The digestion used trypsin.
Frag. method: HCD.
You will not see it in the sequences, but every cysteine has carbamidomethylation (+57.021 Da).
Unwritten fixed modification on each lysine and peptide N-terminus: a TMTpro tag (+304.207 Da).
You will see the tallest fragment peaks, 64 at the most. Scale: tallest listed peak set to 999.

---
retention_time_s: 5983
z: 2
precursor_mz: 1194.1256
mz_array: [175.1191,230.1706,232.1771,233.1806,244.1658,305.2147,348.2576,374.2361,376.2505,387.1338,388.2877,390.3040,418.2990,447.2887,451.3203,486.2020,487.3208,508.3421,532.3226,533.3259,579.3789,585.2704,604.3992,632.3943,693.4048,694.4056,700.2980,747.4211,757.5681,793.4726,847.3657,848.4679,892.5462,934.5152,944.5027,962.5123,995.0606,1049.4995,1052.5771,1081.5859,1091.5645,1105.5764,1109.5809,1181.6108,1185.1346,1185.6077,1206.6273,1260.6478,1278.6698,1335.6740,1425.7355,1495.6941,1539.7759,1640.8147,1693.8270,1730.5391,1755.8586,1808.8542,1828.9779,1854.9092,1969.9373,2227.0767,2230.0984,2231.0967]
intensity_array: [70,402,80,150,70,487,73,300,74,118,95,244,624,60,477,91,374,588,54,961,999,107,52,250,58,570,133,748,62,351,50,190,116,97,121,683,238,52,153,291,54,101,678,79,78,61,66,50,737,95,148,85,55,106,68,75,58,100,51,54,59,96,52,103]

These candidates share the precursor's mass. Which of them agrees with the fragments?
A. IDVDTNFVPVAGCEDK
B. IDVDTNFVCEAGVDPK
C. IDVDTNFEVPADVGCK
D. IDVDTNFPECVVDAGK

It's D: IDVDTNFPECVVDAGK.

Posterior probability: 99%
Fragment ions: 305.2147: tag ion, 387.1338: internal PEC, 390.3040: a1, 418.2990: b1, 451.3203: y1, 486.2020: internal PECV, 508.3421: y2, 533.3259: b2, 579.3789: y3, 585.2704: internal PECVV, 604.3992: a3, 632.3943: b3, 694.4056: y4, 700.2980: internal PECVVD, 747.4211: b4, 793.4726: y5, 848.4679: b5, 892.5462: y6, 934.5152: a6, 944.5027: b6-H2O, 962.5123: b6, 1052.5771: y7, 1081.5859: a7, 1091.5645: b7-H2O, 1109.5809: b7, 1181.6108: y8, 1185.6077: p-NH3²⁺, 1206.6273: b8, 1260.6478: y9-H2O, 1278.6698: y9, 1335.6740: b9, 1425.7355: y10, 1495.6941: b10, 1539.7759: y11, 1640.8147: y12, 1755.8586: y13, 1808.8542: b13, 1854.9092: y14, 1969.9373: y15